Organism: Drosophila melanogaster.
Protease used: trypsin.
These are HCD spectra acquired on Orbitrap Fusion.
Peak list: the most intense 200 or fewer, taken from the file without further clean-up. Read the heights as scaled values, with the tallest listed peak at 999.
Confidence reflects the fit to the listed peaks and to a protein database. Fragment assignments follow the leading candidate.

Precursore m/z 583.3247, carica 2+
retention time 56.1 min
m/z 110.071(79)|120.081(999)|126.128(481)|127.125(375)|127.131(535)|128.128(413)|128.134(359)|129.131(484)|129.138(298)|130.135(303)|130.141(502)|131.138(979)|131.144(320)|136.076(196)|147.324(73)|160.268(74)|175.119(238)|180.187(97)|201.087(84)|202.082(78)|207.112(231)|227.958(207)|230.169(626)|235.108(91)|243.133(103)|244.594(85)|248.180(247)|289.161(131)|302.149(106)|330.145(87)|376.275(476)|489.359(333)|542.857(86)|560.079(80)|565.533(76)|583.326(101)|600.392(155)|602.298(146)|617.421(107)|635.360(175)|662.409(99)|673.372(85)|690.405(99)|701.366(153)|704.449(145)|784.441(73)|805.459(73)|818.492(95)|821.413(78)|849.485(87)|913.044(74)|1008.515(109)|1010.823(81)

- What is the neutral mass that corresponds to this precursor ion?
  The m/z less the proton mass (1.00728), all multiplied by 2, is 1164.635 Da.

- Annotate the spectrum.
  120.081 = imm(F) | 126.128 = tag reporter | 127.125 = tag reporter | 127.131 = tag reporter | 128.128 = tag reporter | 128.134 = tag reporter | 129.131 = tag reporter | 129.138 = tag reporter | 130.135 = tag reporter | 130.141 = tag reporter | 131.138 = tag reporter | 131.144 = tag reporter | 201.087 = b2 | 230.169 = tag ion | 330.145 = b3-H2O | 376.275 = y1 | 489.359 = y2 | 583.326 = precursor 2+ | 600.392 = y3-NH3 | 617.421 = y3 | 704.449 = y4 | 818.492 = y5

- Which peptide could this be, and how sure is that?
  (+42.01)-ASFNSQLK(+229.16) (high, 99%)

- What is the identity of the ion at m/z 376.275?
  That's y1 at m/z 376.275, in other words the last residue (K), charge 1+.